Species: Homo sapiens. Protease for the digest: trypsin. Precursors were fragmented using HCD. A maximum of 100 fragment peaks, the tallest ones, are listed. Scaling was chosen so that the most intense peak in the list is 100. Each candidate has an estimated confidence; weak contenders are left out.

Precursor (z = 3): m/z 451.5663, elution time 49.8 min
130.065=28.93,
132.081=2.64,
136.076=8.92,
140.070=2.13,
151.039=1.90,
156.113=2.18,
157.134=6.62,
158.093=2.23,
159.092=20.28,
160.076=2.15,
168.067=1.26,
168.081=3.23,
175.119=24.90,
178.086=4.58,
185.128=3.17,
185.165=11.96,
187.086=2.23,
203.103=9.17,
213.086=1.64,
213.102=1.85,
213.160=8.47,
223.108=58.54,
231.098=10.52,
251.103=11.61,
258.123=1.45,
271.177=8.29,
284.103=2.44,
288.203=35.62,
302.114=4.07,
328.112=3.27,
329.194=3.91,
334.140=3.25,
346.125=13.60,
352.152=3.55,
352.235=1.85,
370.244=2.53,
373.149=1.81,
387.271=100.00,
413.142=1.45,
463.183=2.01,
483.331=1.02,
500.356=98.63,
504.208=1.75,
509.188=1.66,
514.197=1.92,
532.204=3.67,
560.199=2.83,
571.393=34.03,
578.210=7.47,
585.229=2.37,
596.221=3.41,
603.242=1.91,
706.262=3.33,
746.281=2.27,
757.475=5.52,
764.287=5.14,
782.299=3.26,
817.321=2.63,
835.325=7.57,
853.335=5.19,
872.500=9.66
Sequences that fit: {"SYTEDWAIVIR": 0.99}
Modifications: none; Molecular formula: C62H93N15O19; Monoisotopic mass: 1351.6772 Da; From protein: Dedicator of cytokinesis protein 7 (DOCK7, Q96N67); Observed mass: 1351.677 Da
Peak identities:
ion	m/z
imm. Y	136.076
int AI-CO	157.134
y1-NH3	158.093
imm. W	159.092
y1	175.119
int AI	185.128
int IV-CO	185.165
int TE-CO	203.103
int TE-H2O	213.086
int IV	213.160
a2	223.108
int TE	231.098
b2	251.103
int WA	258.123
y2-NH3	271.177
y2	288.203
int DW	302.114
int TED-H2O	328.112
b3-H2O	334.140
int TED	346.125
b3	352.152
y3-NH3	370.244
int DWA	373.149
y3	387.271
b4-H2O	463.183
y4-NH3	483.331
y4	500.356
int YTED	509.188
int TEDW	532.204
y5	571.393
b5-H2O	578.210
b5	596.221
y6	757.475
b6-H2O	764.287
b6	782.299
b7-H2O	835.325
b7	853.335
y7	872.500